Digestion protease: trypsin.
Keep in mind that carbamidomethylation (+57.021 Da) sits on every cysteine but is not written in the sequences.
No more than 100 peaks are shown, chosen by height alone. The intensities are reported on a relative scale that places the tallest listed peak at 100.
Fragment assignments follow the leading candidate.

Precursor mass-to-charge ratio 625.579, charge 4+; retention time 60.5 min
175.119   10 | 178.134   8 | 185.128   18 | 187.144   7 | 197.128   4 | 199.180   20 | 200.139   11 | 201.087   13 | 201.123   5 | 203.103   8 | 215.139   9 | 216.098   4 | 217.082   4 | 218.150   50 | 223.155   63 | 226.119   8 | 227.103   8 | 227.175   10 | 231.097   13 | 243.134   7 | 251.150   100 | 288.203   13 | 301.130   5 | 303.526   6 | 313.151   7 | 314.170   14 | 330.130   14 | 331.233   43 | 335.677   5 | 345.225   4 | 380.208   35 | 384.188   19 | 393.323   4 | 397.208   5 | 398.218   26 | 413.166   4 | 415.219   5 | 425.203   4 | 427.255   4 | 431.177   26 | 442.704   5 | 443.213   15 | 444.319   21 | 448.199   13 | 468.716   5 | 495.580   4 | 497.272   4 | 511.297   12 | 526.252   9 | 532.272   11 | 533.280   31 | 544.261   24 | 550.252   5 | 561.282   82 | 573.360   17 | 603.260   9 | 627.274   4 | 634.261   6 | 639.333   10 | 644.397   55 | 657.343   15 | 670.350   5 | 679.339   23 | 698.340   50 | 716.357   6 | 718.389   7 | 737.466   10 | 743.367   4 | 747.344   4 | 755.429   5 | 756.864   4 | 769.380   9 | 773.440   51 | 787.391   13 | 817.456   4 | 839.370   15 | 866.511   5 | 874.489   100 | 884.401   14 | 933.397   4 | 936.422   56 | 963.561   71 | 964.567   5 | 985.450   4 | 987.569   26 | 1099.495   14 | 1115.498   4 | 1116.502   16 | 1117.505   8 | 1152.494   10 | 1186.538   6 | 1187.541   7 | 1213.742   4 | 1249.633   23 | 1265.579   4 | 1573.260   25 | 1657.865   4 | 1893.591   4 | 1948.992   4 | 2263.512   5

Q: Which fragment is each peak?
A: y8 (874.49); b2 (251.15); b4 (561.28); a2 (223.16); y6 (644.40); y7 (773.44); b5 (698.34); y2 (218.15); y3 (331.23); b3-H2O (380.21); int(TEAE) (431.18); y9 (987.57); b3 (398.22); y4 (444.32); int(LL-CO) (199.18); int(IA) (185.13); y5 (573.36); int(EAEI) (443.21); int(AEI) (314.17); int(EAE) (330.13); b7 (884.40); b9 (1099.50); int(EA) (201.09); int(TE) (231.10); int(FYH) (448.20); y2-H2O (200.14); int(LL) (227.18); int(LT) (215.14); b6 (769.38); int(TE-CO) (203.10); int(EI) (243.13); int(LT-CO) (187.14); b7++ (442.70); int(YH) (301.13); int(LTEA) (415.22); y7-H2O (755.43); a5 (670.35); b9++ (550.25); y2-NH3 (201.12); int(LT-H2O) (197.13); int(AEII) (427.26); int(DT) (217.08); b8 (985.45); b13++ (756.86); int(TN) (216.10)

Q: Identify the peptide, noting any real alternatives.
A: HLFYHADTNKDGLLTEAEIIAK
Match probability: 99%
Also possible: none

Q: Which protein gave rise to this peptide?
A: Reticulocalbin-3 (A0A3Q0KPD3), residues 279 to 300.

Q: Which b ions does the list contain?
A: b2, b3, b4, b5, b6, b7, b8, b9 and b13.

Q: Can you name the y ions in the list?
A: y2, y3, y4, y5, y6, y7, y8 and y9.

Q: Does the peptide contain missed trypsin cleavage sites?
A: The enzyme failed to cut after K10, giving a count of 1.